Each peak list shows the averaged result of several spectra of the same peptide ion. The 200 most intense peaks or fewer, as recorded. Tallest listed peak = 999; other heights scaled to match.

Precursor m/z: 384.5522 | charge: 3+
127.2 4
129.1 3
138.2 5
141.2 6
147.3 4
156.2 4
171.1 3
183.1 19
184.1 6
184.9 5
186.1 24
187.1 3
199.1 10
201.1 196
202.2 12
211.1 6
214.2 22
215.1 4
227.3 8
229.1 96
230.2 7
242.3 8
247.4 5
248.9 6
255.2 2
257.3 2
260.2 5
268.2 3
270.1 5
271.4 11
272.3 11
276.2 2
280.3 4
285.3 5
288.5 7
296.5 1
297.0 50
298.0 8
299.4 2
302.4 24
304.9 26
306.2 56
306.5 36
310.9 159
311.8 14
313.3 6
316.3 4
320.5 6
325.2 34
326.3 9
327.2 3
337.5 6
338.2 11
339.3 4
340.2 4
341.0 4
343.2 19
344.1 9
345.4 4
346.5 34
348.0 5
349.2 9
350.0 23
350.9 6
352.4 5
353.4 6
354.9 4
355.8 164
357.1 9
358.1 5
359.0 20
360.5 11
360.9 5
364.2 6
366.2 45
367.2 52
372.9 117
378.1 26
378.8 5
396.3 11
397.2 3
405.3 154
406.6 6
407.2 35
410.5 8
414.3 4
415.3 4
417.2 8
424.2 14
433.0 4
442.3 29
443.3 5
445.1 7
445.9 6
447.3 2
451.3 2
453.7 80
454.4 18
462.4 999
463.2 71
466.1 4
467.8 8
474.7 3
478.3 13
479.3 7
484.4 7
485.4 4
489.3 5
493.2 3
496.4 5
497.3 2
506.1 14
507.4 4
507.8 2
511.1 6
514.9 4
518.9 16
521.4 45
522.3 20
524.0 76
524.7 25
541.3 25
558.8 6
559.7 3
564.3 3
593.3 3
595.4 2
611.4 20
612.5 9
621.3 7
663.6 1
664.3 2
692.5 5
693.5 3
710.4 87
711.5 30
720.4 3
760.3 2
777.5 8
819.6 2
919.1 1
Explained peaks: 201.1: a2, 229.1: b2, 306.2: y5^2, 325.2: b3-H2O, 355.8: y6^2, 405.3: y7^2, 442.3: b4, 443.3: b4 iso1, 462.4: y8^2, 541.3: b5, 611.4: y5, 612.5: y5 iso1, 710.4: y6, 711.5: y6 iso1
Candidates:
#1 DLNVVDHVLK: 99%
Mods: none
Monoisotopic mass: 1150.6346 Da
Intensity explained: 54%
Protein: Alpha-1,2-galactosyltransferase (gma12, Q09174)
Location: 193-202
Residues the ladder does not order: D1-L2, D6-K10

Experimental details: The sample originates from Schizosaccharomyces pombe. Ions fragmented via CID. The fragment scans are low resolution (about ±0.5 m/z).